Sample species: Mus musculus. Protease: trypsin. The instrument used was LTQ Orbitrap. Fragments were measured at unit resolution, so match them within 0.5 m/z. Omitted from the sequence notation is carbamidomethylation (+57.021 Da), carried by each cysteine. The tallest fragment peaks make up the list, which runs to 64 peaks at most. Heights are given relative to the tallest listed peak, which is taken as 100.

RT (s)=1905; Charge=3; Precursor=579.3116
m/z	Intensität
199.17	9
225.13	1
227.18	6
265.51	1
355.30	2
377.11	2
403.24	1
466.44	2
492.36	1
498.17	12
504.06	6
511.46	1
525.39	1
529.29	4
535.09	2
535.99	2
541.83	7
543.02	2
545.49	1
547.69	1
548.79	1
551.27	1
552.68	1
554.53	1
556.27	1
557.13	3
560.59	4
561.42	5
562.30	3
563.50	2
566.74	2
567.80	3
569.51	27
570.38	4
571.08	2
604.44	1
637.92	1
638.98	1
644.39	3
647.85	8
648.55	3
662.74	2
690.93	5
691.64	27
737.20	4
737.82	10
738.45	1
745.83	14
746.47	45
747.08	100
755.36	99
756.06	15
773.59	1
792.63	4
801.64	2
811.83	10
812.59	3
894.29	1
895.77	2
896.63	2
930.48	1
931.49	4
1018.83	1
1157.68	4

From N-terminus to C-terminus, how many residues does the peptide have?
Length: 15 residues.

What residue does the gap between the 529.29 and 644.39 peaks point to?
The two peaks differ by 115.10; this matches aspartate (D), residue mass 115.03.

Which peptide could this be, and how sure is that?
{"LIQSHPESAEDLK[+6.0201]EK[+6.0201]": "firm"}

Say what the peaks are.
y4 529.29
y5 644.39
y8 931.49
y10 1157.68
y11^2+ 647.85
y12^2+ 691.64
y13^2+ 755.36
y13^3+ 504.06
y14^2+ 811.83
y14^3+ 541.83
b2 227.18
b14^2+ 792.63
y13-H2O^2+ 746.47
y13-H2O^3+ 498.17
b5-H2O 561.42
a2 199.17

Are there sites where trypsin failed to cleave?
None.

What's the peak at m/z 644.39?
Ion y5 is the peak at m/z 644.39: the last 5 residues (DLKEK), charge 1+.